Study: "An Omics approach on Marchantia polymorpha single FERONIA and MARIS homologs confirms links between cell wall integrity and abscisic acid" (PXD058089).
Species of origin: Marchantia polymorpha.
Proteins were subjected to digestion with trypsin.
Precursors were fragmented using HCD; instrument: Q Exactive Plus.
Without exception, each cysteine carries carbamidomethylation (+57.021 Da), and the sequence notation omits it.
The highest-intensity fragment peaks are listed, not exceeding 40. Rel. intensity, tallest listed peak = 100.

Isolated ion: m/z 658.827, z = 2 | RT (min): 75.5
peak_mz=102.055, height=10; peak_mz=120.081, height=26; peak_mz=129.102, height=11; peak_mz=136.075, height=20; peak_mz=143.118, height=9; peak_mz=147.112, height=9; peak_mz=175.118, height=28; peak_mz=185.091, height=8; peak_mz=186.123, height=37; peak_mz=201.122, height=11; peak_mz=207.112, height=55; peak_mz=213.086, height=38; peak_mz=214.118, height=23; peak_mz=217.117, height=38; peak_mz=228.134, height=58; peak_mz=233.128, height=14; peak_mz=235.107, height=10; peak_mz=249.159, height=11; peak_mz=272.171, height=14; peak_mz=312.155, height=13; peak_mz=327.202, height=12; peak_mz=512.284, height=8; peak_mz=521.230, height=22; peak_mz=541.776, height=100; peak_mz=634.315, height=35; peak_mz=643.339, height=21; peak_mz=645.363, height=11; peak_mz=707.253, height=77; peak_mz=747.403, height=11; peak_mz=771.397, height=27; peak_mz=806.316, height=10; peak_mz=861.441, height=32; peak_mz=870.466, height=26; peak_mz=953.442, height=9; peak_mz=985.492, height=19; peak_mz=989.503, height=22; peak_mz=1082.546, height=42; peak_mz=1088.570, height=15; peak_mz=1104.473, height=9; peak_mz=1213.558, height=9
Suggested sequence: SFPDVQEELPR (confidence 99%)
Mods: none | Elemental formula: C58H89N15O20 | Monoisotopic mass: 1315.6408 Da | Share of listed intensity explained: 41% | Cleavages seen: 7 of 10 | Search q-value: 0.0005
Assignments: y9++ 541.776; a2 207.112; y9 1082.546; y1 175.118; y6 771.397; imm(F) 120.081; y7 870.466; y5 643.339; y8 985.492; y2 272.171; PDV internal 312.155; imm(E) 102.055; b2 235.107
Likely co-fragmented peptide: LNVQNILSSGDR, 2+, precursor 658.35. Ions: b2 228.134; b3 327.202; y5 521.230; y6 634.315; y7 747.403; y8 861.441; y9 989.503; y10 1088.570